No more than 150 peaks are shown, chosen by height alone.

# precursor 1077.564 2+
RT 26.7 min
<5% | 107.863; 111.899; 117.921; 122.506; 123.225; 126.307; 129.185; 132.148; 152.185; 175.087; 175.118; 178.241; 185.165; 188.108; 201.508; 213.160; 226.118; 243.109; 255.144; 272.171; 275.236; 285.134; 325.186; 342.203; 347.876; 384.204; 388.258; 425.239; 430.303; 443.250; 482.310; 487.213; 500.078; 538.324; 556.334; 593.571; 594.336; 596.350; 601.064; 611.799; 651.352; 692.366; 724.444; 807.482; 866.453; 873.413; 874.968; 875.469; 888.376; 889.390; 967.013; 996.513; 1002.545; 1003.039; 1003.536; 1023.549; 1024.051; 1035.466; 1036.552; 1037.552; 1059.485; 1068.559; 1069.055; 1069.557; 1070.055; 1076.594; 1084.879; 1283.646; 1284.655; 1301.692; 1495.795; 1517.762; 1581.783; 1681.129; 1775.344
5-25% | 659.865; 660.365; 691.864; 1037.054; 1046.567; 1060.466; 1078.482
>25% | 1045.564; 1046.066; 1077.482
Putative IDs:
1) IVETISEPREEM[+15.9949]KPQVPR	0.90
Molecular formula: C92H156N26O31S | Monoisotopic mass: 2153.1151 Da | From protein: Polyribonucleotide nucleotidyltransferase (pnp, A0A2G9IGZ6) | Location: 547-564 | Species: Prevotella intermedia | Neutral mass: 2153.113 Da
Assignments:
ion	m/z
y1	175.118
a2	185.165
b2	213.160
y2-NH3	255.144
y2	272.171
b3	342.203
b4-H2O	425.239
b4	443.250
b5-H2O	538.324
b5	556.334
y5	596.350
y11-CH4SO++	659.865
y11-CH4SO++ iso1	660.365
y11++	691.864
y11++ iso1	692.366
y6	724.444
y7-CH4SO	807.482
p-CH4SO++	1045.564
p-CH4SO++ iso1	1046.066
p-CH4SO++ iso2	1046.567
p-H2O++	1068.559
p-NH3++	1069.055
p-NH3++ iso1	1069.557
p-NH3++ iso2	1070.055
b11	1283.646
b11 iso1	1284.655

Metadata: Source organism: Prevotella intermedia ATCC 25611 = DSM 20706. Conditions of this sample: strain: ATCC 25611; medium: brain-heart infusion and tryptic soy broth with hemin, vitamin K and cysteine; time: 24 h growth. Digestion: trypsin. The peptides were measured on Orbitrap Fusion Lumos.